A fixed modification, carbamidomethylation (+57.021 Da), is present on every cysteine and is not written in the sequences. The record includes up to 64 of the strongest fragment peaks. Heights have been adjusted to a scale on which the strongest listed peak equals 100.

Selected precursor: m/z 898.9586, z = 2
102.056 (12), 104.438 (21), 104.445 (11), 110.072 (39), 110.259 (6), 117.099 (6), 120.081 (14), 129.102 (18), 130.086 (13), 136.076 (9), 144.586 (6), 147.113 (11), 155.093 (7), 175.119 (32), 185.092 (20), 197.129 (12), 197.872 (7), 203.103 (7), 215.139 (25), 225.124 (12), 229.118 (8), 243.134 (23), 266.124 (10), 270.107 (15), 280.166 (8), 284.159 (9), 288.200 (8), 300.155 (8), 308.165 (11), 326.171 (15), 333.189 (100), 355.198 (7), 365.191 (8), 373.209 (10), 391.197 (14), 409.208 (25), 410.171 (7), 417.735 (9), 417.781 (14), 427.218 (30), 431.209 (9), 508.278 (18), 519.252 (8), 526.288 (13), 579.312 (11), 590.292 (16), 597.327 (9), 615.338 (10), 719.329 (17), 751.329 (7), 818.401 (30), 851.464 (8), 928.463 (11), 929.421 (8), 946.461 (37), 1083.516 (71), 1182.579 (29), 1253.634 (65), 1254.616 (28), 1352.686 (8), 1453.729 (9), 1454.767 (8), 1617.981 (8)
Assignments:
mz,ion
333.189,y3
1083.516,y10
1253.634,y12
110.072,imm(H)
946.461,y9
175.119,y1
818.401,y8
427.218,b4-H2O
1182.579,y11
215.139,a2
243.134,b2
185.092,int. TT-H2O
719.329,y7
590.292,y6
326.171,b3-H2O
526.288,b5-H2O
225.124,b2-H2O
102.056,a1
928.463,y9-H2O
373.209,int. TTVA
615.338,b6
266.124,int. HQ
597.327,b6-H2O
1453.729,y14
300.155,int. VEA
929.421,y9-NH3
365.191,int. VHQ
229.118,int. VE
1352.686,y13
851.464,b8
519.252,y5
203.103,int. TT
First choice: ELTTVAVHQVEAADGTR
Probability correct: 99%
Close rivals: n/a
Modified residues: none
Matched intensity: 67%
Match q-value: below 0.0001
Observed mass: 1795.903 Da
Stretches of unproven order: E1-L2, A13-D14, G15-T16

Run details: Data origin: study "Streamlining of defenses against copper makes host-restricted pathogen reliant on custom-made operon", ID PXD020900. Material from Bordetella bronchiseptica was analysed. Digestion: trypsin. What were the spectra measured on? Q Exactive.